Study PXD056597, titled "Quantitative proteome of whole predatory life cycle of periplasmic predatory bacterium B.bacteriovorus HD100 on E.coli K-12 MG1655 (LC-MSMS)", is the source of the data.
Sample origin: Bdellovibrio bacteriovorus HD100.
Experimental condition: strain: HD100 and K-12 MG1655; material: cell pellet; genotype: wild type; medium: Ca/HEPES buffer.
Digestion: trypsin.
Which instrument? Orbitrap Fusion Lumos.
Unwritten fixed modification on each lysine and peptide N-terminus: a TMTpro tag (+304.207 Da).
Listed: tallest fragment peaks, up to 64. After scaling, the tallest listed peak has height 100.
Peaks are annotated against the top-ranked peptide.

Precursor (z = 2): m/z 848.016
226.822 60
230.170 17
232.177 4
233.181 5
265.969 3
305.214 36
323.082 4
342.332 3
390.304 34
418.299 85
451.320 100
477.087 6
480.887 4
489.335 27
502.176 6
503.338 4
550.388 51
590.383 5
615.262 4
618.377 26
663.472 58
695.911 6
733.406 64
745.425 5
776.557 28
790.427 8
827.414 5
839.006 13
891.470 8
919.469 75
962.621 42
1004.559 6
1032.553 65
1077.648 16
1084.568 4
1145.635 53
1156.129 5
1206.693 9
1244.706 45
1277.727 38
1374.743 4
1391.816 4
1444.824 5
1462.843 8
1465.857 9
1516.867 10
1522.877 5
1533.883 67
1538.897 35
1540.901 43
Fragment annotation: y1 (451.320), y2 (550.388), y3 (663.472), y4 (776.557), y6 (962.621), y7 (1077.648), y8 (1206.693), y9 (1277.727), b1 (418.299), b2 (489.335), b3 (618.377), b4 (733.406), b5 (790.427), b6 (919.469), b7 (1032.553), b8 (1145.635), b9 (1244.706), a1 (390.304), a3 (590.383), a6 (891.470), a7 (1004.559), precursor-H2O 2+ (839.006), tag ion (305.214)
Candidate: IAEDGEILVK
Certainty: 99%
Modifications: only the fixed ones
Molecular formula: C64[13C]14H133N13[15N]4O23
Calculated monoisotopic mass: 1694.0111 Da
Backbone bonds with an ion: 9 of 9
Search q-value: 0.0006
Protein: Long-chain fatty-acid-CoA ligase (Bd3149, Q6MIK6)
Position in protein: 404-413
Organism: Bdellovibrio bacteriovorus
Observed mass: 1694.017 Da
Order not fixed by the main ion series: none